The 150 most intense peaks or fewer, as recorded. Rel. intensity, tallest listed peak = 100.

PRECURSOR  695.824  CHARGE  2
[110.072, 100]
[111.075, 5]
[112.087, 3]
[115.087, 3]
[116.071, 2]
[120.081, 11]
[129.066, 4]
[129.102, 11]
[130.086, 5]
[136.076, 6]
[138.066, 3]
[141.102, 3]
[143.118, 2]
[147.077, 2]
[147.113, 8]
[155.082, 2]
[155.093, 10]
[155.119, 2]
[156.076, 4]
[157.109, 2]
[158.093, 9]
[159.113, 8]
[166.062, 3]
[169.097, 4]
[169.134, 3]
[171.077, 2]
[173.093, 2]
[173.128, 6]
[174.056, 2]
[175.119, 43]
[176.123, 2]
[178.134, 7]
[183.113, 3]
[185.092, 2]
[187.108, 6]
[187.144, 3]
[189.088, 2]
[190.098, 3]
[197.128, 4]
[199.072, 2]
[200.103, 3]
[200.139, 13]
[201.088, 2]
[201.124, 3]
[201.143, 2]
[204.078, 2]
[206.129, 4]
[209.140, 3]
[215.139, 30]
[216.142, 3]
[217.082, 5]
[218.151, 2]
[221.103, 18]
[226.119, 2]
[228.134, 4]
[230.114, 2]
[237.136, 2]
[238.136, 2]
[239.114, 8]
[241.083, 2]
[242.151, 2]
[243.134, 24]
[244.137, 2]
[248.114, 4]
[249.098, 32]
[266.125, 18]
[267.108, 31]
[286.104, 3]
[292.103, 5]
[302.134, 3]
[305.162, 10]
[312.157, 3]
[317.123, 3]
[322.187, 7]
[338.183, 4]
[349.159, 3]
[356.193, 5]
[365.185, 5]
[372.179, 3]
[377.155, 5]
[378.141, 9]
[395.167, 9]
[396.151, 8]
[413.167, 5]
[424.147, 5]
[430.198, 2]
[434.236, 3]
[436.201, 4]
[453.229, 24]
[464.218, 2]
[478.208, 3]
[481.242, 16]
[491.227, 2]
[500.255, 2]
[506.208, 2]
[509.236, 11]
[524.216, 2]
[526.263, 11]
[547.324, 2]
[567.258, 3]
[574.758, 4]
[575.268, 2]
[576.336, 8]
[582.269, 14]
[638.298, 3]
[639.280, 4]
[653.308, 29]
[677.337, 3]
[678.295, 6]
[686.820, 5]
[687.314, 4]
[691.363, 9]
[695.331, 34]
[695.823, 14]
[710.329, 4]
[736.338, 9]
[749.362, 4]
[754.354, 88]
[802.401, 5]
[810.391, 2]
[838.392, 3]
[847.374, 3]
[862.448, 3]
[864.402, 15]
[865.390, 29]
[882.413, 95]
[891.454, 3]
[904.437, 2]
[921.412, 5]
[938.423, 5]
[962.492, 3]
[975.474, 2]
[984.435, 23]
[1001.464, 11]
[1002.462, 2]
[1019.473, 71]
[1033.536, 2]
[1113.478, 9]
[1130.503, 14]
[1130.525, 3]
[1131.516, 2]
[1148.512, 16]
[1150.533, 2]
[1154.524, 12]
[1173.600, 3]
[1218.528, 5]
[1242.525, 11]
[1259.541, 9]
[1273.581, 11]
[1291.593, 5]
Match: LEEHQTAEMFR [secure]
Calculated mass: 1389.6347 Da | Matched intensity: 65% | Bond coverage: 10 of 10 | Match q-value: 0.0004 | Precursor neutral mass: 1389.633 Da | Order not shown by the fragments: none
Peak assignments:
imm. H: 110.072
imm. H M+1: 111.075
imm. R-NH3: 112.087
imm. F: 120.081
int(TA-H2O): 155.082
y1-H2O: 157.109
y1-NH3: 158.093
int(TA): 173.093
y1: 175.119
y1 M+1: 176.123
int(AE): 201.088
a2: 215.139
a2 M+1: 216.142
int(QT): 230.114
int(EH-CO): 239.114
b2: 243.134
b2 M+1: 244.137
int(EH-H2O): 249.098
int(HQ): 266.125
int(EH): 267.108
int(TAE): 302.134
y2-NH3: 305.162
y2: 322.187
b3: 372.179
int(EHQ-H2O): 377.155
int(EEH-H2O): 378.141
int(EHQ): 395.167
int(EEH): 396.151
y3-NH3: 436.201
y3: 453.229
a4: 481.242
b4-H2O: 491.227
b4: 509.236
y9 2+: 574.758
y4: 582.269
y10 2+: 639.280
y5: 653.308
prec-H2O 2+: 686.820
prec 2+: 695.823
y6-H2O: 736.338
y6: 754.354
y7-H2O: 864.402
y7-NH3: 865.390
y7: 882.413
b8: 938.423
y8-H2O: 1001.464
y8-H2O M+1: 1002.462
y8: 1019.473
y9-H2O: 1130.503
y9-H2O M+1: 1131.516
y9: 1148.512
y10-H2O: 1259.541

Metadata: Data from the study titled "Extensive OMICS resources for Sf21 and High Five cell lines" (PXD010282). Species listed for the study: Spodoptera frugiperda and Trichoplusia ni. The sample: strain: Sf21; material: cells; extract: tryptic peptides, high pH reversed-phase prefractionated; method: MaxQuant Andromeda peak list, HCD FTMS. Digestion: trypsin. The peak lists were processed by MaxQuant, which moves fragments of known charge to their 1+ m/z.